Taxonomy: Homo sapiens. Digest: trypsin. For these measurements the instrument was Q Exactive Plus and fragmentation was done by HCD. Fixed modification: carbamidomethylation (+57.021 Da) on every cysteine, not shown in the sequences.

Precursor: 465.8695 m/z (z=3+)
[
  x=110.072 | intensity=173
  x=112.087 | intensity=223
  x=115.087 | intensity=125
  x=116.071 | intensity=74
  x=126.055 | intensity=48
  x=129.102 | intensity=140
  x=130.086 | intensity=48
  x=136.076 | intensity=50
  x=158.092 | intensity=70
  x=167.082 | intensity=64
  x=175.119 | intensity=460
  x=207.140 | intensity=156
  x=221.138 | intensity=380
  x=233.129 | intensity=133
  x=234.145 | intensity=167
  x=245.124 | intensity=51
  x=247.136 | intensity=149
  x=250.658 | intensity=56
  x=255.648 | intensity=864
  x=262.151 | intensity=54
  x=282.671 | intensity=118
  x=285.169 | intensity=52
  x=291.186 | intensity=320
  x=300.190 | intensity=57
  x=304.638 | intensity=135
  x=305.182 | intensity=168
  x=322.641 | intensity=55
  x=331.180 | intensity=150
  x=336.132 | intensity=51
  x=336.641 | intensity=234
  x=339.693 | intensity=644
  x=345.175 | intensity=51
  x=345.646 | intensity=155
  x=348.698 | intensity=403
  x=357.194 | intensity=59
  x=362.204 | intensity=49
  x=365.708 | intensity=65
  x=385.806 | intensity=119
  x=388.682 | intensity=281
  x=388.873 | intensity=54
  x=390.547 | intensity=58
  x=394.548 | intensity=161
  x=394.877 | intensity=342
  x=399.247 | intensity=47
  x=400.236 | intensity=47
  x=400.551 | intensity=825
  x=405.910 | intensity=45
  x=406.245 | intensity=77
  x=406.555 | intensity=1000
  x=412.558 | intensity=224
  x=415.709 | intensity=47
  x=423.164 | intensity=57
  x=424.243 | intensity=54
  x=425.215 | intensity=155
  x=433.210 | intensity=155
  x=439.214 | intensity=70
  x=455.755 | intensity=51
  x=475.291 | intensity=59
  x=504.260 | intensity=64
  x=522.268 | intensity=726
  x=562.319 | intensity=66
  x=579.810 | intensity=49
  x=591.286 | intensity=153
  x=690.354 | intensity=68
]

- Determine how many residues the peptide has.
  10 residues long.

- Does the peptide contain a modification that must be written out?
  Yes, it carries phosphorylation on S4 and phosphorylation on S6.

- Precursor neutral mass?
  By the relation M = (m/z − 1.00728) × 3, M is 1394.587 Da.

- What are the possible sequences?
  RQRS[Phospho]VS[Phospho]PYSR
Est. probability: 0.99
Close rivals: none in contention

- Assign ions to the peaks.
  [(175.119, "y1"), (262.151, "y2"), (425.215, "y3"), (522.268, "y4"), (285.169, "b2"), (221.138, "b3(2+)"), (304.638, "b4(2+)"), (158.092, "y1-NH3"), (245.124, "y2-NH3"), (504.260, "y4-H2O"), (591.286, "y5-H3PO4"), (336.132, "y5-H2O(2+)"), (690.354, "y6-H3PO4"), (424.243, "b3-NH3"), (255.648, "b4-H3PO4(2+)"), (305.182, "b5-H3PO4(2+)"), (388.682, "b6-H3PO4(2+)"), (433.210, "p-H3PO4(3+)"), (112.087, "R-NH3 immonium"), (136.076, "Y immonium")]

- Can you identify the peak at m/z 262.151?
  m/z 262.151 is labelled y2, which refers to the last 2 residues (SR), charge 1+.

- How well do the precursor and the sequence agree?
  By calculation the m/z is 465.8692, which means an error of +0.7 ppm.

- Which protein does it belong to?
  Cyclin-dependent kinase 12 (CDK12, Q9NYV4), residues 298 to 307.